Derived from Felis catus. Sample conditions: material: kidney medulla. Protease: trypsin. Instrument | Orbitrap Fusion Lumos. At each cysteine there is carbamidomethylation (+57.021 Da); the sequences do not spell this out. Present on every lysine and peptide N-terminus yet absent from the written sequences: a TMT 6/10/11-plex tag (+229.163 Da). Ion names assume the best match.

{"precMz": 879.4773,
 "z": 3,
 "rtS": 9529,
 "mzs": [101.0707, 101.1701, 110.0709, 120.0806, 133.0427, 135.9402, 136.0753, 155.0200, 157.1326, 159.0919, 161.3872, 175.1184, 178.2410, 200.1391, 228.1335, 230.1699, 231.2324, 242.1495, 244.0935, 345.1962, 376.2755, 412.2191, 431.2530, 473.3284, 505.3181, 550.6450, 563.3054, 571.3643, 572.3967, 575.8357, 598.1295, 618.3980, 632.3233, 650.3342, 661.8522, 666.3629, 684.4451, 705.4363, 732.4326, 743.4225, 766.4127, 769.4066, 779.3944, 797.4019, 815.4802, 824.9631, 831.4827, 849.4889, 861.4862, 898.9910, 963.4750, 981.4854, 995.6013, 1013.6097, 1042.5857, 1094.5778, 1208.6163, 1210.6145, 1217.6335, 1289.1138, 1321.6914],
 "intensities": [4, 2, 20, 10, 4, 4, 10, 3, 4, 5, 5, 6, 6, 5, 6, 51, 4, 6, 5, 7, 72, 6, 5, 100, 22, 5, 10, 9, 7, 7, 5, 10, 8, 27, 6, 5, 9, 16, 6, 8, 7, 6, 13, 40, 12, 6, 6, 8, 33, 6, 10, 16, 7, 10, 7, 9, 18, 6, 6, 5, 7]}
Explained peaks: 101.0707 = Q immonium; 120.0806 = F immonium; 200.1391 = int IN-CO; 228.1335 = int IN; 230.1699 = tag ion; 242.1495 = int LQ; 244.0935 = int NE; 345.1962 = b_1; 376.2755 = y_1; 412.2191 = int PSIN; 473.3284 = y_2; 563.3054 = b_3; 572.3967 = y_3; 632.3233 = b_4-H2O; 650.3342 = b_4; 769.4066 = a_5; 779.3944 = b_5-H2O; 797.4019 = b_5; 815.4802 = y_5; 963.4750 = b_7-H2O; 981.4854 = b_7; 1042.5857 = y_7-NH3; 1094.5778 = b_8; 1208.6163 = b_9; 1321.6914 = b_10
Interpretation: DFASFPSINLQQMLNEVPK
Certainty: very high, 99%
Calculated monoisotopic mass: 2635.4086 Da
Intensity explained: 62%
Backbone bonds with an ion: 12 of 18
Residues the ladder does not order: F2-A3, P6-S7, Q11-L14, N15-E16